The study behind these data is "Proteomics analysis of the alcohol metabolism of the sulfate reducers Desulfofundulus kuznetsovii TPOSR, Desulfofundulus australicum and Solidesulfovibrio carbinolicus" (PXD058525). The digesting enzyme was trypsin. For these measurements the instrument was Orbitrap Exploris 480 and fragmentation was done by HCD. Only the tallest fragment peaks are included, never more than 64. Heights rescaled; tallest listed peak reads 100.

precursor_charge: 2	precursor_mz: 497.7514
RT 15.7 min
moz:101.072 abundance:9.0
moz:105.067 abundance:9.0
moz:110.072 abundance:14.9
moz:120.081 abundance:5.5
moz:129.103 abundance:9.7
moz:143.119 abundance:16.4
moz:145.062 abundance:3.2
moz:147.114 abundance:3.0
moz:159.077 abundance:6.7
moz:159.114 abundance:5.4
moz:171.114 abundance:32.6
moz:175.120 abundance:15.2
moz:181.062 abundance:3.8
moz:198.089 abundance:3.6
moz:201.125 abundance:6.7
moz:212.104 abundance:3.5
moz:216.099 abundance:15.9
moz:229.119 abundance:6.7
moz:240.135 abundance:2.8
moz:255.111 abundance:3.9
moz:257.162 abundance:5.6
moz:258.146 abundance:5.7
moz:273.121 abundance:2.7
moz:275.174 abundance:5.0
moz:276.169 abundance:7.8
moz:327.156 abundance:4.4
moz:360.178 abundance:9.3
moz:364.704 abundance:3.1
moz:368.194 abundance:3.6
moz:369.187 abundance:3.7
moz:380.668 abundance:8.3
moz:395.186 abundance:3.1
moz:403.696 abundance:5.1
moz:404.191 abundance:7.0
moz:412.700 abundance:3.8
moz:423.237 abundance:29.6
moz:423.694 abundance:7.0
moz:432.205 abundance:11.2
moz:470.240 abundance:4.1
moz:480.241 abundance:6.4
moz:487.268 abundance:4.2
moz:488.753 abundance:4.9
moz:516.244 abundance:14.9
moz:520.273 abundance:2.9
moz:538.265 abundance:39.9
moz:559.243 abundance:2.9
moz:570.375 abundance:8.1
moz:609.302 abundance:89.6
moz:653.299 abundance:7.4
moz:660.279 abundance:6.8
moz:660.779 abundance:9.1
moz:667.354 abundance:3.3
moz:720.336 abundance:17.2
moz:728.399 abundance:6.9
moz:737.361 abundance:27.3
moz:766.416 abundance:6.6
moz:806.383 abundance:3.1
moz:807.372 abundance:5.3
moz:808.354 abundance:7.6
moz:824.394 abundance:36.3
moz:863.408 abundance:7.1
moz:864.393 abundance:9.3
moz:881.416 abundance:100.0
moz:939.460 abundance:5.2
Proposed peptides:
1. LGSQADFTR - 90%
Chemical formula: C42H67N13O15 | Calculated monoisotopic mass: 993.4880 Da | Explained intensity: 73% | Backbone bonds with an ion: 8 of 8 | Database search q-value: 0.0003 | Source protein: Peptidase (C3Y92_02845, A0A4V0YQG6)
Assignments: 101.072 = imm. Q, 120.081 = imm. F, 143.119 = a2+, 145.062 = int. GS, 171.114 = b2+, 175.120 = y1+, 198.089 = int. SQ-H2O, 216.099 = int. SQ, 240.135 = b3-H2O+, 255.111 = int. GSQ-H2O, 258.146 = b3+, 273.121 = int. GSQ, 276.169 = y2+, 360.178 = y6-H2O++, 368.194 = b4-H2O+, 369.187 = y6++, 403.696 = y7-H2O++, 404.191 = y7-NH3++, 412.700 = y7++, 423.237 = y3+, 432.205 = y8-H2O++, 488.753 = p-H2O++, 538.265 = y4+, 609.302 = y5+, 720.336 = y6-NH3+, 737.361 = y6+, 806.383 = y7-H2O+, 807.372 = y7-NH3+, 824.394 = y7+, 863.408 = y8-H2O+, 864.393 = y8-NH3+, 881.416 = y8+